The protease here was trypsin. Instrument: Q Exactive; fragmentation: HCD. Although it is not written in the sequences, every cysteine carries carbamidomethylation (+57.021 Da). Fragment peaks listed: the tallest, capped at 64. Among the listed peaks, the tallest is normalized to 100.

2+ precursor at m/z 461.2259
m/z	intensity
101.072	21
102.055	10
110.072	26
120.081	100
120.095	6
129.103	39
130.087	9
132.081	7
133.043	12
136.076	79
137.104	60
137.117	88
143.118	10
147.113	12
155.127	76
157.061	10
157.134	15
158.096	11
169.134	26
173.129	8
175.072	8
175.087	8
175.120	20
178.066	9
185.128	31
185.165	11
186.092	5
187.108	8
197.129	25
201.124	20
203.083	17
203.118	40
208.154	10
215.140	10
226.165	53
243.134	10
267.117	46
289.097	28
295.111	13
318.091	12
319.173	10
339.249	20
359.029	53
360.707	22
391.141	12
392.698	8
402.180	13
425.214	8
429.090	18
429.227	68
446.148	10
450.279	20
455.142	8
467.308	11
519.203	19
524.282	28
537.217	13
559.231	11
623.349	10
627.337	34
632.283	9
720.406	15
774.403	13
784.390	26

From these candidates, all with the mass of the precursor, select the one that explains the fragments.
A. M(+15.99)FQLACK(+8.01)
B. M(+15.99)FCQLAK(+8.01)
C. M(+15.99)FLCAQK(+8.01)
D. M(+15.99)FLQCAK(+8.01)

B fits best. Per candidate, the matched b and y ions number 4 for A, 8 for B, 4 for C and 5 for D.

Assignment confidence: 99%
Identified fragments: 120.081 = Imm-F; 137.117 = y1-H2O; 155.127 = y1; 429.227 = precursor-CH4SO++; 226.165 = y2; 267.117 = a2; 627.337 = y5; 101.072 = Imm-Q; 450.279 = y4-NH3; 339.249 = y3; 519.203 = b4-CH4SO; 774.403 = y6; 295.111 = b2; 402.180 = int CQL; 391.141 = b3-CH4SO; 133.043 = Imm-C(cam); 467.308 = y4; 208.154 = y2-H2O; 632.283 = b5-CH4SO; 455.142 = b3